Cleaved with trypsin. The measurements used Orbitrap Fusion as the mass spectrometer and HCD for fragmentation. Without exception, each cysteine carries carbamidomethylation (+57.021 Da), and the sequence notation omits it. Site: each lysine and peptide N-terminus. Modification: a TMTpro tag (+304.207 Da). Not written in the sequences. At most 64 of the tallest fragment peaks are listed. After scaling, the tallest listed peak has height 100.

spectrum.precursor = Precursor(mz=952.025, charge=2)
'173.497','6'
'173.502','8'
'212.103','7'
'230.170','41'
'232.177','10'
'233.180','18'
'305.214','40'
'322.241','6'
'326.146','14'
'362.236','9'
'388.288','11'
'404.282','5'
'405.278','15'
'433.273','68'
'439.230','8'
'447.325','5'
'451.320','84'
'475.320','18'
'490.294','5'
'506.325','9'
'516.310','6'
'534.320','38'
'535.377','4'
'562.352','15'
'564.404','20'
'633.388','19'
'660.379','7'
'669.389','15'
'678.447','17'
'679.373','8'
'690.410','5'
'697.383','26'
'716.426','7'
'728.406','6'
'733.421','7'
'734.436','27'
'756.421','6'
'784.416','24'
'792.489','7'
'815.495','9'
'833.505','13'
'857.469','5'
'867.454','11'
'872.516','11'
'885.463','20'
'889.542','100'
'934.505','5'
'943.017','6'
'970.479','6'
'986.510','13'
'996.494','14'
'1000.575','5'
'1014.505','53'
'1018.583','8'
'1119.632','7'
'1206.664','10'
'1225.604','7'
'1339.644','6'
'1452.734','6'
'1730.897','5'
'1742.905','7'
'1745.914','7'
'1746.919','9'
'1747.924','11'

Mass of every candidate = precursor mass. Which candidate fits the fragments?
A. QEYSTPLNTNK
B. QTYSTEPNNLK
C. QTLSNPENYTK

B.

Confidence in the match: firm
Labelled peaks:
212.103	int. PN
305.214	tag ion
326.146	int. PNN
405.278	a1
433.273	b1
439.230	int. PNNL
451.320	y1
506.325	a2
516.310	b2-H2O
534.320	b2
564.404	y2
669.389	a3
678.447	y3
679.373	b3-H2O
697.383	b3
756.421	a4
784.416	b4
792.489	y4
857.469	a5
867.454	b5-H2O
872.516	y5-NH3
885.463	b5
889.542	y5
943.017	precursor-H2O^2
986.510	a6
996.494	b6-H2O
1000.575	y6-H2O
1014.505	b6
1018.583	y6
1119.632	y7
1206.664	y8
1225.604	b8
1339.644	b9
1452.734	b10